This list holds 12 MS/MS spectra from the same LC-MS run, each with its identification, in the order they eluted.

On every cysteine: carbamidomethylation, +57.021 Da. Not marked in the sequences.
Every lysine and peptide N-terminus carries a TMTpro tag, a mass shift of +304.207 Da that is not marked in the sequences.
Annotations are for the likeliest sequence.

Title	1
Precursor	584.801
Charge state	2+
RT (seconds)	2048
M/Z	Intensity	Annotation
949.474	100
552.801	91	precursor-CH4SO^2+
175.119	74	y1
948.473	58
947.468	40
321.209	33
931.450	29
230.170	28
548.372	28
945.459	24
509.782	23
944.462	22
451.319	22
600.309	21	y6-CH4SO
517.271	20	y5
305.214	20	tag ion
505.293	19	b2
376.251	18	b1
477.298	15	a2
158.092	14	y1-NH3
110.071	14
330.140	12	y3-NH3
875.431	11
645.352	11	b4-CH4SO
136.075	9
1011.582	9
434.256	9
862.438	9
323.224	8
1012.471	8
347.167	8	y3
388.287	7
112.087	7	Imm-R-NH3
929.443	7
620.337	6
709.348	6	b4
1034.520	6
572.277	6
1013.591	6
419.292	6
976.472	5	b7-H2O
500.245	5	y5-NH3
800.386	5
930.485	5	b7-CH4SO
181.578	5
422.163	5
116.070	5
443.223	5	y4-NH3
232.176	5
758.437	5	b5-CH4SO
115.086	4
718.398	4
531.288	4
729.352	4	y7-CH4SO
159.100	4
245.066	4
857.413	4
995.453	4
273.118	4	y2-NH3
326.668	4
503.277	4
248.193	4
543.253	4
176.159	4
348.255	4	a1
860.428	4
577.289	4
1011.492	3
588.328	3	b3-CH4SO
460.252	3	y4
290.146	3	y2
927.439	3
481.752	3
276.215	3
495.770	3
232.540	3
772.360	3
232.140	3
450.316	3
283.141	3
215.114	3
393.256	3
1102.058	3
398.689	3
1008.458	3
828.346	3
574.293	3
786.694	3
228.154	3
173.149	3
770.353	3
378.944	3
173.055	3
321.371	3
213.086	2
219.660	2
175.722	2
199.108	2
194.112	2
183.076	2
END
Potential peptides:
1) AEM[+15.9949]GLGDR (0.99)
Theoretical neutral mass: 1167.5879 Da | Share of listed intensity explained: 36% | Bonds covered: 7 of 7 | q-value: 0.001 | Species: Mus musculus

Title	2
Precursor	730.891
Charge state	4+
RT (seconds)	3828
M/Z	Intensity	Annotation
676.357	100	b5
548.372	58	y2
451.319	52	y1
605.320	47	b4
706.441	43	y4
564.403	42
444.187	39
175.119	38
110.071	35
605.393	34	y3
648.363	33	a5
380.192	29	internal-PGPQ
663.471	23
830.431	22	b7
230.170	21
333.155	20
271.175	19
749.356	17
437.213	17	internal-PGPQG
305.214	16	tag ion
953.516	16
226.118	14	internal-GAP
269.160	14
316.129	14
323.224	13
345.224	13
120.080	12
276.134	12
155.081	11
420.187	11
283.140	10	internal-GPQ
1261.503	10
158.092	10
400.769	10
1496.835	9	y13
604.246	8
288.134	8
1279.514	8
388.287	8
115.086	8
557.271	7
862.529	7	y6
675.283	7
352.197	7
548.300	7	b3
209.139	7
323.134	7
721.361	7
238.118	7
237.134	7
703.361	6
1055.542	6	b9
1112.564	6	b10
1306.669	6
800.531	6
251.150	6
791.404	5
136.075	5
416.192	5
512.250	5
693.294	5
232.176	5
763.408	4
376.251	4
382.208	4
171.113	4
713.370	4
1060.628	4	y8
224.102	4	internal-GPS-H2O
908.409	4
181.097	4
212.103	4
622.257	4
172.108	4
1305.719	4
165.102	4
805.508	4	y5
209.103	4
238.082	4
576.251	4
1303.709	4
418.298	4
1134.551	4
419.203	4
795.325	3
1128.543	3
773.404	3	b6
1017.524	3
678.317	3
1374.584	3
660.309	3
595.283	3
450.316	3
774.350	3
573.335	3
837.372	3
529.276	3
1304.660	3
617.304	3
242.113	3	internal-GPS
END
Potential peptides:
1) GDAGAPGPQGPSGAPGPQGPTGVTGPK (0.99)
Theoretical neutral mass: 2919.5336 Da | Share of listed intensity explained: 44% | Bonds covered: 15 of 26 | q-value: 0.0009 | Species: Mus musculus

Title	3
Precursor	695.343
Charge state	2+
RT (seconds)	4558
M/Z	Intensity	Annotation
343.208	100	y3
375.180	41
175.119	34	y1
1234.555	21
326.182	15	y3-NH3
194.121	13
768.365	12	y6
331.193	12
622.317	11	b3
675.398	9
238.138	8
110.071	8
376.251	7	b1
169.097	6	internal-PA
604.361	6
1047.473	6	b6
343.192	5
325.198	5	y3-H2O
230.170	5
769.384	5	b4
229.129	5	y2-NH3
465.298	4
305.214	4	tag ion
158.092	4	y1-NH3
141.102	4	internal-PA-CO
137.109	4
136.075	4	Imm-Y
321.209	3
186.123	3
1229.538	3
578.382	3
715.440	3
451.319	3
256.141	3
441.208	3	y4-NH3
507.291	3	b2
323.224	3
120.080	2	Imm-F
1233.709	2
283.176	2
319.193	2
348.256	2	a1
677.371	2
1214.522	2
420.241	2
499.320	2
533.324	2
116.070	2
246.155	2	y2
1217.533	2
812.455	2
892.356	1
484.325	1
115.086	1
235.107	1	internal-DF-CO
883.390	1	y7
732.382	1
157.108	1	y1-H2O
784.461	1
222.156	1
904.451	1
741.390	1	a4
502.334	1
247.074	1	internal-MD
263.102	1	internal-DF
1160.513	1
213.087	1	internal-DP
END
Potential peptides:
1) AMDFYDPAR (0.99)
Theoretical neutral mass: 1388.6719 Da | Share of listed intensity explained: 56% | Bonds covered: 7 of 8 | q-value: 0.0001

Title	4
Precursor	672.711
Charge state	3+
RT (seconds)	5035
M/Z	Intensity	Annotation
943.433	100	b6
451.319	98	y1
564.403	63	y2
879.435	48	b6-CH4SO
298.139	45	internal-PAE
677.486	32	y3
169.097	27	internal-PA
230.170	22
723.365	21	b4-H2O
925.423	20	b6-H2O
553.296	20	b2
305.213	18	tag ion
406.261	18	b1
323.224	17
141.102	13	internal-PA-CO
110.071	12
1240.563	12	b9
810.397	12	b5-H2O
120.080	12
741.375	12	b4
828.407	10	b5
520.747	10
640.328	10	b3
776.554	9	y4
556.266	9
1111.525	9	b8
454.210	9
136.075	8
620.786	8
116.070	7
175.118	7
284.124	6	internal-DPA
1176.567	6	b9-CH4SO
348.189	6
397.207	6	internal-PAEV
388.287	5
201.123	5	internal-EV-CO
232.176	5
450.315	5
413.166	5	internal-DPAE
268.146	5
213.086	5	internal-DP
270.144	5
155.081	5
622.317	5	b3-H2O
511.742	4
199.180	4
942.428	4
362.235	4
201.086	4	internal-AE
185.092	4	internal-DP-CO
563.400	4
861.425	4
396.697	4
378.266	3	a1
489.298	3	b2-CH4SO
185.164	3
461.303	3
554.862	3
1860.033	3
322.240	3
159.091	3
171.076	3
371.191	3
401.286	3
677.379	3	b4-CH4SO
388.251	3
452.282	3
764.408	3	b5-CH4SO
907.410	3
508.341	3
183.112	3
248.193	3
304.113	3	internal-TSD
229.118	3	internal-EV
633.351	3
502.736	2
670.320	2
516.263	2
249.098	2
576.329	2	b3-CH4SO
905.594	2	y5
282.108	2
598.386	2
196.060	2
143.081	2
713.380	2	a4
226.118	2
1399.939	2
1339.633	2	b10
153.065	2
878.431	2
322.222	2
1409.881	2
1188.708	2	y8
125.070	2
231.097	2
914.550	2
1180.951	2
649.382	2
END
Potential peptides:
1) TM[+15.9949]STSDPAEVLIK (0.99)
Theoretical neutral mass: 2015.1106 Da | Share of listed intensity explained: 71% | Bonds covered: 11 of 12 | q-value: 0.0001 | Species: Mus musculus

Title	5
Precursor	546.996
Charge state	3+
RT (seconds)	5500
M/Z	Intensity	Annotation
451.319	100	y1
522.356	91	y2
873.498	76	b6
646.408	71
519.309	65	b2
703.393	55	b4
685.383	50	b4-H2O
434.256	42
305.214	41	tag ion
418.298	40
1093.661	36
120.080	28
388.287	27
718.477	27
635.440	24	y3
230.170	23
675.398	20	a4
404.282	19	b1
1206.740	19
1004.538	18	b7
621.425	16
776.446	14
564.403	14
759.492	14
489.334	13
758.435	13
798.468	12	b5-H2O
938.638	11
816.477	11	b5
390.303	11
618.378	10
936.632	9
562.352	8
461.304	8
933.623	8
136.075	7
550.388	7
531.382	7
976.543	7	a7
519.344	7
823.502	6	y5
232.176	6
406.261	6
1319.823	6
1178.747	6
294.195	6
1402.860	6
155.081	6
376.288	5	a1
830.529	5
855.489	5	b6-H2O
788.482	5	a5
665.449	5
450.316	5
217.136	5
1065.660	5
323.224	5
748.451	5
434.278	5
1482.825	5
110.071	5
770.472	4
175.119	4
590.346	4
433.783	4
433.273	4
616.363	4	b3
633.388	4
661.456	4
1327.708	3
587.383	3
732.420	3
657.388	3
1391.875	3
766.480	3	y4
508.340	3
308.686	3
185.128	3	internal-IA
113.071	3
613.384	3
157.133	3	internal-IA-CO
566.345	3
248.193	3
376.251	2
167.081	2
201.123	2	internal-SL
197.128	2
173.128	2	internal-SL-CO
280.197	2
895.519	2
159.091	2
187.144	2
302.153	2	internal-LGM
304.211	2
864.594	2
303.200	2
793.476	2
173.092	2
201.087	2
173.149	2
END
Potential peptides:
1) VDPSLGMIAK (0.99)
Theoretical neutral mass: 1637.9672 Da | Share of listed intensity explained: 49% | Bonds covered: 9 of 9 | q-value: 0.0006 | Species: Mus musculus

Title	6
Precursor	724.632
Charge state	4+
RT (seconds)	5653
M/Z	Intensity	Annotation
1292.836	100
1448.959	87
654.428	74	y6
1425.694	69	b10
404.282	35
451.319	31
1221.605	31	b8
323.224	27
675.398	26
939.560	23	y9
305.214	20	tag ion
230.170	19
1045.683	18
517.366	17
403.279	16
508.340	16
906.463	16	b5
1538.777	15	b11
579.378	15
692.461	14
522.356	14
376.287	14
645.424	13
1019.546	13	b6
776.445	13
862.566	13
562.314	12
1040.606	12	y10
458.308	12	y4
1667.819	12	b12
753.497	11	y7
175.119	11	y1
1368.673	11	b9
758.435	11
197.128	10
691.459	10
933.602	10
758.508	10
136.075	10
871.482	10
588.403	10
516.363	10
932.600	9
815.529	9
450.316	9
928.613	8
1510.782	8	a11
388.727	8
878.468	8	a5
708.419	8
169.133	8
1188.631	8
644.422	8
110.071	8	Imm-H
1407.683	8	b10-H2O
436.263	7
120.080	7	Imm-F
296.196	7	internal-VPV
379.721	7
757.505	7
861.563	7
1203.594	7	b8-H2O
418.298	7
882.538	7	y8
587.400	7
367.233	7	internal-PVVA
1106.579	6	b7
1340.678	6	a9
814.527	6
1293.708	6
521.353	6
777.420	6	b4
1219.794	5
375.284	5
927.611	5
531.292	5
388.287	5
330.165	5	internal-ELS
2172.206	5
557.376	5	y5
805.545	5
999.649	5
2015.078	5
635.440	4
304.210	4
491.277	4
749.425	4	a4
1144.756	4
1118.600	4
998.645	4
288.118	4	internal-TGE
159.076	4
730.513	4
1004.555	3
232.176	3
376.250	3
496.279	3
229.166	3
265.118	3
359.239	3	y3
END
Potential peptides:
1) TFSHELSDFGLESTTGEVPVVAIR (0.99)
Theoretical neutral mass: 2894.4986 Da | Share of listed intensity explained: 35% | Bonds covered: 18 of 23 | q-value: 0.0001 | Species: Mus musculus
Probable co-eluting peptide: ADAITLDGGAIYEAGK [z=3] - 451.319 [y1], 491.277 [b2], 508.340 [y2], 562.314 [b3], 579.378 [y3], 675.398 [b4], 708.419 [y4], 776.445 [b5], 871.482 [y5], 1004.555 [b7], 1118.600 [b9]

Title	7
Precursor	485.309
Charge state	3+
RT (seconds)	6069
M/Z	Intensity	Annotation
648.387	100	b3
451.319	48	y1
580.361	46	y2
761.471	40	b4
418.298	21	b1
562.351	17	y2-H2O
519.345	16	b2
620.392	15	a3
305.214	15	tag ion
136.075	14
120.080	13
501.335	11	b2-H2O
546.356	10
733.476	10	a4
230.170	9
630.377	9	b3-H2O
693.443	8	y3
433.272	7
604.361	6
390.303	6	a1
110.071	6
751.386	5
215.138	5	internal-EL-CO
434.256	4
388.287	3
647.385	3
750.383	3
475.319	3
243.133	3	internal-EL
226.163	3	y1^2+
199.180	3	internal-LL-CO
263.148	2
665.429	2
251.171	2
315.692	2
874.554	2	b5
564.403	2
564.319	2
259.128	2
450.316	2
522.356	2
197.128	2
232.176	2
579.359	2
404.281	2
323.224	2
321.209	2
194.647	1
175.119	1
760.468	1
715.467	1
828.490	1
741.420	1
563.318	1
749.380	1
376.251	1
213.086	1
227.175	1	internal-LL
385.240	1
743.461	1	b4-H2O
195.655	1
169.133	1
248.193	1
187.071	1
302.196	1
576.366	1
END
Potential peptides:
1) LTELLEK (0.98)
Theoretical neutral mass: 1452.9049 Da | Share of listed intensity explained: 73% | Bonds covered: 6 of 6 | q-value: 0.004

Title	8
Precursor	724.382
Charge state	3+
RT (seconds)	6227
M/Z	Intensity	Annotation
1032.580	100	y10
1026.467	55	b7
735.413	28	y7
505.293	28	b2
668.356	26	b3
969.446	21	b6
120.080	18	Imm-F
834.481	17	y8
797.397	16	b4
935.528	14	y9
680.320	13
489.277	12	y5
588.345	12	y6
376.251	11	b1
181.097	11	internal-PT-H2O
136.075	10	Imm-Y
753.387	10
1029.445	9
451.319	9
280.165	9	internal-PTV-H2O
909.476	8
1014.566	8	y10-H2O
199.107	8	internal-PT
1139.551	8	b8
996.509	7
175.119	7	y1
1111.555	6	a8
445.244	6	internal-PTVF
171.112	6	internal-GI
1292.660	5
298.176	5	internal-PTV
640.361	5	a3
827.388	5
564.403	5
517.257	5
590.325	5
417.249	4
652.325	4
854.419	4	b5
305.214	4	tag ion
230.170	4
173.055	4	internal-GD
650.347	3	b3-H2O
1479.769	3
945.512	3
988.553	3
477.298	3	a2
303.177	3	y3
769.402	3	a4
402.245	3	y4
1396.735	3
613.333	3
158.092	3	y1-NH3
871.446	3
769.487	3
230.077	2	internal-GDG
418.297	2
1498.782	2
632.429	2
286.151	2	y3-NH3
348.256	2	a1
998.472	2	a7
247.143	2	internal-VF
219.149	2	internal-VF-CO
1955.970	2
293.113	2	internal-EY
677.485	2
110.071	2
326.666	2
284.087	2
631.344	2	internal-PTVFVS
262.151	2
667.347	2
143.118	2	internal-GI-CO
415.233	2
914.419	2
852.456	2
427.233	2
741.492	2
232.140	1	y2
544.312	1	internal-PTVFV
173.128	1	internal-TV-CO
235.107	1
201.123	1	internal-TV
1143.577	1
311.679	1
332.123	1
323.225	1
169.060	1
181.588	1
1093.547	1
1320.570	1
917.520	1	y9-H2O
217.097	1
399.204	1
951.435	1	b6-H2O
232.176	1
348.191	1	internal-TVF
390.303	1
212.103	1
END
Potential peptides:
1) AEYEGDGIPTVFVSVAGR (0.99)
Theoretical neutral mass: 2170.1231 Da | Share of listed intensity explained: 76% | Bonds covered: 17 of 17 | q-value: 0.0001 | Species: Mus musculus

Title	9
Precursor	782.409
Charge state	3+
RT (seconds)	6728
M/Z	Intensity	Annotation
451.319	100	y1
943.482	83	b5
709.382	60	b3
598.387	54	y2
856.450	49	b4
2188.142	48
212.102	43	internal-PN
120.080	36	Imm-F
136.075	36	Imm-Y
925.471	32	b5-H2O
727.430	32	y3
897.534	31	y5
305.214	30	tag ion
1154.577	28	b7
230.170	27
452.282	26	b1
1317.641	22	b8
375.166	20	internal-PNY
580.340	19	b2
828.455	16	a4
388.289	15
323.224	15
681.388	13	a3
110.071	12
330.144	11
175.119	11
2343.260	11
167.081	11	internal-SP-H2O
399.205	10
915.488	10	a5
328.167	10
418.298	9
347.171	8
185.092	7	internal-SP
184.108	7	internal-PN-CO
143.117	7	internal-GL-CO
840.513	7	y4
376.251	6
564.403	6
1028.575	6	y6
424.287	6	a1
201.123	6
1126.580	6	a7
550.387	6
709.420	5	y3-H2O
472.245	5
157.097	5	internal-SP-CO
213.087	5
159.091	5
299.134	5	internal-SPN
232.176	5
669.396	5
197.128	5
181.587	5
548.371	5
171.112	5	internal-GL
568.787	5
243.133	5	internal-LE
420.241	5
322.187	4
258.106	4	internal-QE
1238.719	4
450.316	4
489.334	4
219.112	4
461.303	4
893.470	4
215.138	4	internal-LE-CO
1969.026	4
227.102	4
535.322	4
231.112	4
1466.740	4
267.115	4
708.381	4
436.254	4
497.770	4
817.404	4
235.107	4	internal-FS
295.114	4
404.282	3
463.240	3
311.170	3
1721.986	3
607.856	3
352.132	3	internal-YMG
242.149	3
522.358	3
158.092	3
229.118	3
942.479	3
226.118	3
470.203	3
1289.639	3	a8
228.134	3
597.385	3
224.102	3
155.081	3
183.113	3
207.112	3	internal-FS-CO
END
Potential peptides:
1) FQEFSPNYMGLEFK (0.99)
Theoretical neutral mass: 2344.2059 Da | Share of listed intensity explained: 69% | Bonds covered: 12 of 13 | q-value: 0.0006 | Species: Mus musculus

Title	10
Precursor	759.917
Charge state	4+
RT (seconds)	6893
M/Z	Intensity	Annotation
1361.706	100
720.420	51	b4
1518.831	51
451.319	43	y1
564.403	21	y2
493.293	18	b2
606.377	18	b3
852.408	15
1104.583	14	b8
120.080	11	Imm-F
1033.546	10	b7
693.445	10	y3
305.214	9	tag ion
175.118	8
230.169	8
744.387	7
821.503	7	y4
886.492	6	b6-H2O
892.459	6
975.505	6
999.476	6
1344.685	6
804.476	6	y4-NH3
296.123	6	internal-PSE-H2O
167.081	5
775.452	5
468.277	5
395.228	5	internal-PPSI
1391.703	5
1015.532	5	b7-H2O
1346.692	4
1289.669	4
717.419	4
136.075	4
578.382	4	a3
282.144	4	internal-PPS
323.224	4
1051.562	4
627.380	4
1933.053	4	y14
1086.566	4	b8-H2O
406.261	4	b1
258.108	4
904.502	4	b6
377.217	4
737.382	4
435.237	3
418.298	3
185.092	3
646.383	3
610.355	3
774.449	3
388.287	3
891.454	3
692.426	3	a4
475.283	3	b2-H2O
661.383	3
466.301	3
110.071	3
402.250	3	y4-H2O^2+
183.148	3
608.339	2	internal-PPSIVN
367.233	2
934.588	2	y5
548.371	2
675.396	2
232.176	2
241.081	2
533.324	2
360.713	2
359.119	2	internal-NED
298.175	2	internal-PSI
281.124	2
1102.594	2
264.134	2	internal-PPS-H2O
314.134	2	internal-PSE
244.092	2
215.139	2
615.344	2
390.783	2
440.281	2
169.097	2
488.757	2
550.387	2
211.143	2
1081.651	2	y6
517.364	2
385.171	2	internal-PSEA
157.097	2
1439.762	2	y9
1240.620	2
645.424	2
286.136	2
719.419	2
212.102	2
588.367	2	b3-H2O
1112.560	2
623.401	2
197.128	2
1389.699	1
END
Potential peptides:
1) TSINPSEAPPSIVNEDFLQELK (0.99)
Theoretical neutral mass: 3035.6312 Da | Share of listed intensity explained: 44% | Bonds covered: 14 of 21 | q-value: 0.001 | Species: Mus musculus
Probable co-eluting peptide: YFEFPLLER [z=2] - 175.118 [y1], 615.344 [b2], 627.380 [y5], 744.387 [b3], 774.449 [y6], 891.454 [b4]

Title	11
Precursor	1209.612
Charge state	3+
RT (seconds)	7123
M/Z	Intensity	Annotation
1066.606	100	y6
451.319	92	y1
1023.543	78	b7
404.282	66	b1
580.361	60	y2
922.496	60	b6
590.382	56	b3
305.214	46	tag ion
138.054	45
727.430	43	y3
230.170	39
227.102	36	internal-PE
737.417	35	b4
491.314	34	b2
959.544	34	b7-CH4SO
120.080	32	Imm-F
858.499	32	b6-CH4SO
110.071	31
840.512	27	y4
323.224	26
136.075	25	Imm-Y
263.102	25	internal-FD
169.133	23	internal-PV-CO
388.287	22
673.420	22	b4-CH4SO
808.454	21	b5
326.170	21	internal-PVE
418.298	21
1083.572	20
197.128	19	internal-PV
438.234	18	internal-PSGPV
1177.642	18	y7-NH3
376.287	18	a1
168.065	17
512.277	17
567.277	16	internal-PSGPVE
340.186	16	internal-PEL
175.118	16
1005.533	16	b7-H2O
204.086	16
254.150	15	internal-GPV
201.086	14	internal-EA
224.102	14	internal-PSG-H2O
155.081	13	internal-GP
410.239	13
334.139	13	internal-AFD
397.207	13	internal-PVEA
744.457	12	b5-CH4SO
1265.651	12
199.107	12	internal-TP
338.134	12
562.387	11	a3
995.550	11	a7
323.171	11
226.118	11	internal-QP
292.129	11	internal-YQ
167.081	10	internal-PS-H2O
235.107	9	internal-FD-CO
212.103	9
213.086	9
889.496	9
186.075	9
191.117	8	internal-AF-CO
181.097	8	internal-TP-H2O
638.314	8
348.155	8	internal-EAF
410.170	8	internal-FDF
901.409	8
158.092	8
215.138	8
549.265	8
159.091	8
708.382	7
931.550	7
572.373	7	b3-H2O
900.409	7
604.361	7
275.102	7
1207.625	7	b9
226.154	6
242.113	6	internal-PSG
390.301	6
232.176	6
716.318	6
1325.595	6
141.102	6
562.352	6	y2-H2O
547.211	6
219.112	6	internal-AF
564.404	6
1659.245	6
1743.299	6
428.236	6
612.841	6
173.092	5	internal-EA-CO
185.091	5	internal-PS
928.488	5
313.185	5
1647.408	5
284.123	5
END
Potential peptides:
1) VSVM[+15.9949]ANTPSGPVEAFDFAEYQPELFEK (0.99)
Theoretical neutral mass: 3625.8147 Da | Share of listed intensity explained: 72% | Bonds covered: 13 of 26 | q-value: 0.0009 | Species: Mus musculus

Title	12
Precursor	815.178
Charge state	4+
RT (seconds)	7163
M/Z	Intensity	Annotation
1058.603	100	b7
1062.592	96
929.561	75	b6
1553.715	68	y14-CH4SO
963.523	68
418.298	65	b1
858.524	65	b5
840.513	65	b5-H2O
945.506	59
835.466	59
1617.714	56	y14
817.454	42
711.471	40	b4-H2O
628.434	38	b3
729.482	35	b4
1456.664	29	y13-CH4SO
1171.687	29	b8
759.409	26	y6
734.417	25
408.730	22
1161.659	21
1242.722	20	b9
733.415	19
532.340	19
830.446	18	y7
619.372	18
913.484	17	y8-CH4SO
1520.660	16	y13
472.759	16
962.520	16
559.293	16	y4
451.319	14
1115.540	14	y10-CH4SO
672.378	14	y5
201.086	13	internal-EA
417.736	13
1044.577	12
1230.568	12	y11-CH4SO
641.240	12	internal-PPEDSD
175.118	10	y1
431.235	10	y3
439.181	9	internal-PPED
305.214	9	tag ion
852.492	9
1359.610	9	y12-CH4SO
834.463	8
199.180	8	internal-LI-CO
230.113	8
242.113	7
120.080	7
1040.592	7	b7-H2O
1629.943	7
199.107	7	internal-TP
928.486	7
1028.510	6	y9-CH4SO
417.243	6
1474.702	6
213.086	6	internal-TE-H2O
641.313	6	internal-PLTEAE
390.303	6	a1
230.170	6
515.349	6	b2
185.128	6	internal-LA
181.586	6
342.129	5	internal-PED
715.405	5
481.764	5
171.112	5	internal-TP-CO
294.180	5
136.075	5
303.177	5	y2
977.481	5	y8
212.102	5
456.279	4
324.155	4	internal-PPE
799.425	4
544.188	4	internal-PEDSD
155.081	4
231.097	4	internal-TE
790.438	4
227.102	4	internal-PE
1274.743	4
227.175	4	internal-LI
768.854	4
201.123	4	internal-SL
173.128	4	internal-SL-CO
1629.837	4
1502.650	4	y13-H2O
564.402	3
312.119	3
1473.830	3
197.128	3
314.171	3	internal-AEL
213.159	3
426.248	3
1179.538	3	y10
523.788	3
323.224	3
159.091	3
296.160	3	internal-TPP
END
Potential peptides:
1) LPLTEAELALIATPPEDSDM[+15.9949]ASLQQQR (0.99)
Theoretical neutral mass: 3256.6822 Da | Share of listed intensity explained: 60% | Bonds covered: 20 of 26 | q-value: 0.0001 | Species: Mus musculus

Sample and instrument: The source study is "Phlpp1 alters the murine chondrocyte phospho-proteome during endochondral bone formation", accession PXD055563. Species of origin: Mus musculus. Sample details: material: chondrocytes; extract: total protein (unenriched); fraction: 12. Protein cleavage by trypsin. Spectra from Orbitrap Fusion Lumos.